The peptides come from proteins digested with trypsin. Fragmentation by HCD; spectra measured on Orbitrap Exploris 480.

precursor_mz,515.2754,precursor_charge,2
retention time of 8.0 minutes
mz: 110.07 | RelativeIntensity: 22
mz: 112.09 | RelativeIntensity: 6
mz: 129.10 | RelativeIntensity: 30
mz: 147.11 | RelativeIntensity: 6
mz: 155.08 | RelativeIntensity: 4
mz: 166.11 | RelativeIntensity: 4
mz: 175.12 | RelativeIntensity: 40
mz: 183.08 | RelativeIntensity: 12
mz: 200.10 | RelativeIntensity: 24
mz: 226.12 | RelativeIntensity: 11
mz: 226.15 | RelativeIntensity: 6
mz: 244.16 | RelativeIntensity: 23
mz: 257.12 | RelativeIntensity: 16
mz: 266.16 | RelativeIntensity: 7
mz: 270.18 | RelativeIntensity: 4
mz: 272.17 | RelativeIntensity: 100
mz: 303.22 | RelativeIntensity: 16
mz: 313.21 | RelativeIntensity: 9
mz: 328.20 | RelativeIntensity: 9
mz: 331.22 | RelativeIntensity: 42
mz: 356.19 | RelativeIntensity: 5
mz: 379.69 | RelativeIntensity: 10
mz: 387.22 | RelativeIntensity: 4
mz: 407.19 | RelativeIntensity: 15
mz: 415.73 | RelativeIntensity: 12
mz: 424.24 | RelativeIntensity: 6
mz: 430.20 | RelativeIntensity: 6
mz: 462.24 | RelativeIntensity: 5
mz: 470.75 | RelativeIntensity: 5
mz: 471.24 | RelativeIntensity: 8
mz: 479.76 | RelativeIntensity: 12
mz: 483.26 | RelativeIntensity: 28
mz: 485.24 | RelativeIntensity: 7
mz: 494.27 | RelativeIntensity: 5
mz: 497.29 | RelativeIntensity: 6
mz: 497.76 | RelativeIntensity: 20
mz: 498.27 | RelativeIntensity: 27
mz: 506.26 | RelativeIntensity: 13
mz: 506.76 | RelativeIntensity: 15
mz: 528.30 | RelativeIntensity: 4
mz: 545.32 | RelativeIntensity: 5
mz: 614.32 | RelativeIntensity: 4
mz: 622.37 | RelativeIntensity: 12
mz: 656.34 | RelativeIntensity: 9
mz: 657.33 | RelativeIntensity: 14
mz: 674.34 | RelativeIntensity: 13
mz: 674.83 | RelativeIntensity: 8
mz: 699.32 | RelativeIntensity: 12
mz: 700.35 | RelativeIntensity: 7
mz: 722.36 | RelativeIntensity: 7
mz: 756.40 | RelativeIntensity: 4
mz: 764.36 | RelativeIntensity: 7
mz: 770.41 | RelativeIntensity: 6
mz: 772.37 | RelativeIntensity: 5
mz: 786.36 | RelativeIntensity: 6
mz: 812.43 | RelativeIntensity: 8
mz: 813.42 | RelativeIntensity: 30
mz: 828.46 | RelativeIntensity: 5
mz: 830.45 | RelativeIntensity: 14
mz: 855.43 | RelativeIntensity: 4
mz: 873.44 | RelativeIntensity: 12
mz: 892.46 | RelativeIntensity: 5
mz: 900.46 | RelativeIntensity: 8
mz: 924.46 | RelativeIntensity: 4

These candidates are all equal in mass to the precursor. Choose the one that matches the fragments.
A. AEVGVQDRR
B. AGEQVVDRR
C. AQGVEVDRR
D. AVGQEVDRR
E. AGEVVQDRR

Answer C: AQGVEVDRR. Ion matches (b and y): 5 for A, 7 for B, 12 for C, 8 for D and 5 for E.

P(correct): 99%
Fragment annotation: 112.09 Imm-R-NH3, 175.12 y1, 183.08 b2-NH3, 200.10 b2, 257.12 b3, 328.20 a4, 331.22 y2, 356.19 b4, 387.22 y6^2+, 415.73 y7^2+, 470.75 y8-H2O^2+, 471.24 y8-NH3^2+, 479.76 y8^2+, 485.24 b5, 506.76 precursor-NH3^2+, 545.32 y4, 657.33 y5-NH3, 756.40 y6-NH3, 812.43 y7-H2O, 813.42 y7-NH3, 830.45 y7, 855.43 b8